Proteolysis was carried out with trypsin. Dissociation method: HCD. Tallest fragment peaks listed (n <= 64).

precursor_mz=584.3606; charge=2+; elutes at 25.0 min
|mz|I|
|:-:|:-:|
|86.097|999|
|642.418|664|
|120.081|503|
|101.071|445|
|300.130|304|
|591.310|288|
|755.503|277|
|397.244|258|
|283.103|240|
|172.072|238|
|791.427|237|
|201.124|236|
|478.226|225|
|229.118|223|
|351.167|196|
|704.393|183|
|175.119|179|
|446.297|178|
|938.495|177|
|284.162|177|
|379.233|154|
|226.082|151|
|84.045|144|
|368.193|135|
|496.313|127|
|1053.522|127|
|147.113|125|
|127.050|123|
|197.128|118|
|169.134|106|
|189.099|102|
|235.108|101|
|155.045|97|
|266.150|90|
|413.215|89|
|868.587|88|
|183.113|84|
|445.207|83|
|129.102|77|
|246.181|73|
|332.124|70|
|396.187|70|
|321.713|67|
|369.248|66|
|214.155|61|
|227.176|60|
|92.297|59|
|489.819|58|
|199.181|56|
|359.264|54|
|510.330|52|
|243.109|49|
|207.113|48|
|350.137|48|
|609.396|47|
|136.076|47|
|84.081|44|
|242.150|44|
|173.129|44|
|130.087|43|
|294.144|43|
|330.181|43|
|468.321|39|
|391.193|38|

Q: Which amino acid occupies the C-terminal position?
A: The residue is lysine (K).

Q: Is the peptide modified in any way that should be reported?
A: Negative.

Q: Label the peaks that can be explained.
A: 147.11 [y1], 246.18 [y2], 359.26 [y3], 446.30 [y4], 642.42 [y6], 321.71 [y6++], 755.50 [y7], 868.59 [y8], 172.07 [b2], 300.13 [b3], 413.22 [b4], 129.10 [y1-H2O], 130.09 [y1-NH3], 369.25 [y7-H2O++], 489.82 [y9-H2O++], 155.05 [b2-NH3], 283.10 [b3-NH3], 396.19 [b4-NH3], 169.13 [internal PV-CO], 173.13 [internal SL-CO], 183.11 [internal SL-H2O], 197.13 [internal PV], 199.18 [internal LL-CO], 201.12 [internal SL], 214.16 [internal QL-CO], 227.18 [internal LL], 242.15 [internal QL], 243.11 [internal NQ], 266.15 [internal PVS-H2O], 284.16 [internal PVS], 397.24 [internal LPVS], 496.31 [internal PVSLV], 84.05 [imm. Q-NH3], 84.08 [imm. K-NH3], 86.10 [imm. L/I], 101.07 [imm. Q]

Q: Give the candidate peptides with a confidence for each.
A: GNQLLPVSLVK (firm)
Probably co-isolated: IDFSLISSER [z=2] - 175.12 [y1], 229.12 [b2], 391.19 [y3], 478.23 [y4], 591.31 [y5], 704.39 [y6], 791.43 [y7], 938.50 [y8], 1053.52 [y9]